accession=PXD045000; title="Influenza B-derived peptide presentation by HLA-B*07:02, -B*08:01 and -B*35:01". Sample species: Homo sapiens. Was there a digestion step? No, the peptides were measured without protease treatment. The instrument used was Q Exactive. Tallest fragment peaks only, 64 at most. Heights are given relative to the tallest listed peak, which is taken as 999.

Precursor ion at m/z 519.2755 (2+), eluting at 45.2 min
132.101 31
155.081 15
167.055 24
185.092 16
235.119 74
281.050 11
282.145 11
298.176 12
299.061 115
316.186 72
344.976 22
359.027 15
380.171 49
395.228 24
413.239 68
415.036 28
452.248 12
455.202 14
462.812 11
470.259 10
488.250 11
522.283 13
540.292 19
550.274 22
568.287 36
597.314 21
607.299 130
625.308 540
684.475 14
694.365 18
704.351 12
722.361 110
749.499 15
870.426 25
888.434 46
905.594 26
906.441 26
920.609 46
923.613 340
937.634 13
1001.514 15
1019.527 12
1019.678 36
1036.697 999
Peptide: HPYGLGPPSL
ID confidence: near certain, 99%
Alternatives: none
Mods: none
Elemental formula: C49H72N12O13
Calculated mass: 1036.5342 Da
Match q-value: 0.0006
From protein: Trinucleotide repeat-containing gene 18 protein (TNRC18, O15417)
Protein's organism: Homo sapiens
Measured neutral mass: 1036.536 Da
Order not fixed by the main ion series: H1-P2, Y3-G4, P8-S9
Annotation: 132.101 = y1 | 155.081 = GP internal | 185.092 = PS internal | 235.119 = b2 | 282.145 = PPS internal | 298.176 = y3-18 | 316.186 = y3 | 380.171 = b3-18 | 395.228 = y4-18 | 413.239 = y4 | 452.248 = y5-18 | 455.202 = b4 | 470.259 = y5 | 488.250 = PYGLG internal | 540.292 = a5 | 550.274 = b5-18 | 568.287 = b5 | 597.314 = a6 | 607.299 = b6-18 | 625.308 = b6 | 694.365 = a7 | 704.351 = b7-18 | 722.361 = b7 | 888.434 = b9-18 | 906.441 = b9